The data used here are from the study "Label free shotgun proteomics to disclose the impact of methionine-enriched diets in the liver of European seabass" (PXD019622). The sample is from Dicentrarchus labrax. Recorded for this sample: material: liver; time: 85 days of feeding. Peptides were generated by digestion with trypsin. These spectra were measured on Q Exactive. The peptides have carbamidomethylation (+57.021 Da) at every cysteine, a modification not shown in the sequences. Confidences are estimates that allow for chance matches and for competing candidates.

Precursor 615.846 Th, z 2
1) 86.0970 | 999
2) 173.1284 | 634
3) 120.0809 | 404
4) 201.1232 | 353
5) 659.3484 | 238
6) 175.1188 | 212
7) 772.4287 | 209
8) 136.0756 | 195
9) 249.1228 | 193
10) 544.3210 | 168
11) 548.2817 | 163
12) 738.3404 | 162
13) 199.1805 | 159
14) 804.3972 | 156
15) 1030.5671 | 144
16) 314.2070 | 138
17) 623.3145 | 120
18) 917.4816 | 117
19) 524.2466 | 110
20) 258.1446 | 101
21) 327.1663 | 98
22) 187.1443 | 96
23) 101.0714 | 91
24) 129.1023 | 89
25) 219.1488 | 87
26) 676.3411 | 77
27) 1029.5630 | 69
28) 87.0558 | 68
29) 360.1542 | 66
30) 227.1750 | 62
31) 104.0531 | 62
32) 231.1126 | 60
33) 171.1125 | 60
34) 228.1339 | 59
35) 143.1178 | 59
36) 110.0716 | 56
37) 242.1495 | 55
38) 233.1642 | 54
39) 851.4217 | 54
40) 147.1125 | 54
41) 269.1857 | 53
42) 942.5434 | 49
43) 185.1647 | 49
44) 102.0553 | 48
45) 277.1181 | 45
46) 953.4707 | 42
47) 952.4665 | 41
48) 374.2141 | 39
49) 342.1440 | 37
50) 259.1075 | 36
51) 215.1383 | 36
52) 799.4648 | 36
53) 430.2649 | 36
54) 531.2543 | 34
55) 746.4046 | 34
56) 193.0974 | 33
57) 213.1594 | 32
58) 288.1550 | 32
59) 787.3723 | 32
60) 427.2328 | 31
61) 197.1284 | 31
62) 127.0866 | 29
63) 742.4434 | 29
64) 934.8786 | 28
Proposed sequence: SILLQQPFER, probability 99%
Modified residues: none
Elemental formula: C56H91N15O16
Calculated mass: 1229.6768 Da
Bond coverage: 6 of 9
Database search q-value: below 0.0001
Source protein: Syntrophin alpha 1 (snta1, A0A8C4F4U0)
Location: 438-447
Taxon: Dicentrarchus labrax
Precursor neutral mass: 1229.677 Da
Residues the ladder does not order: S1-I2, P7-E9
Labelled peaks: 86.0970 imm(L/I) | 101.0714 imm(Q) | 102.0553 imm(E) | 120.0809 imm(F) | 173.1284 a2 | 175.1188 y1 | 199.1805 int. IL-CO | 201.1232 b2 | 227.1750 int. IL | 242.1495 int. LQ | 314.2070 b3 | 531.2543 y4-NH3 | 548.2817 y4 | 676.3411 y5 | 787.3723 y6-NH3 | 804.3972 y6 | 917.4816 y7 | 1030.5671 y8
Likely interfering peptide: EFTIDVGYER, 2+, precursor 614.80. Ions: 277.1181 b2 | 524.2466 y4 | 623.3145 y5 | 738.3404 y6 | 851.4217 y7 | 952.4665 y8